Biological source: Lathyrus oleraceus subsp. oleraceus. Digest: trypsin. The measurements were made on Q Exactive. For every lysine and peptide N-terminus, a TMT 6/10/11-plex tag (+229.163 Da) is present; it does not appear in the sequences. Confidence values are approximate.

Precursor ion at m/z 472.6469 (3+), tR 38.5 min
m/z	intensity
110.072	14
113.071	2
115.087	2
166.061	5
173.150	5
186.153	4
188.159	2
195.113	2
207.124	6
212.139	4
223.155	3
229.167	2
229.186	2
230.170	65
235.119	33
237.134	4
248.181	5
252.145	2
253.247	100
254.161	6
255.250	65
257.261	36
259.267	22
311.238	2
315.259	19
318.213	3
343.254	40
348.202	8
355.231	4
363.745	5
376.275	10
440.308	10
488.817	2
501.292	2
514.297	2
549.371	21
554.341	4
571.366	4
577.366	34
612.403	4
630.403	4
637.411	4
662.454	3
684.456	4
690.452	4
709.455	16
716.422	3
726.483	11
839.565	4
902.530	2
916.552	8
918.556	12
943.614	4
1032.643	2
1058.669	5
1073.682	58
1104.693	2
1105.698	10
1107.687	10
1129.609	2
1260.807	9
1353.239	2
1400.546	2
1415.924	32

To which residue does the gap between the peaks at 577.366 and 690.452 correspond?
A gap of 113.086 fits leucine or isoleucine (L/I), residue mass 113.084.

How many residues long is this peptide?
It has 8 residues.

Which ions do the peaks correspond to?
110.072 = immonium H | 230.170 = intact tag | 315.259 = a1 | 343.254 = b1 | 348.202 = internal PHI | 355.231 = y4-NH3^2+ | 363.745 = y4^2+ | 376.275 = y1 | 440.308 = b2 | 488.817 = y6^2+ | 549.371 = a3 | 577.366 = b3 | 612.403 = y3-NH3 | 662.454 = a4 | 690.452 = b4 | 709.455 = y4-NH3 | 726.483 = y4 | 839.565 = y5 | 943.614 = b6 | 1073.682 = y7 | 1415.924 = parent

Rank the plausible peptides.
{"LPHIPRPK": 0.99}

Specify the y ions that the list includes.
y1, y4, y5, y6 and y7.

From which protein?
Ribosomal protein (KIW84_057210, A0A9D5AKQ6, Pisum sativum), residues 121 to 128; number of other genes with the same peptide: 2.

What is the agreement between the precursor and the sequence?
theoretical_mz=472.6466; error=+0.7 ppm.

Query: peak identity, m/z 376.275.
Peak at m/z 376.275, assigned y1: the last residue (K), charge 1+.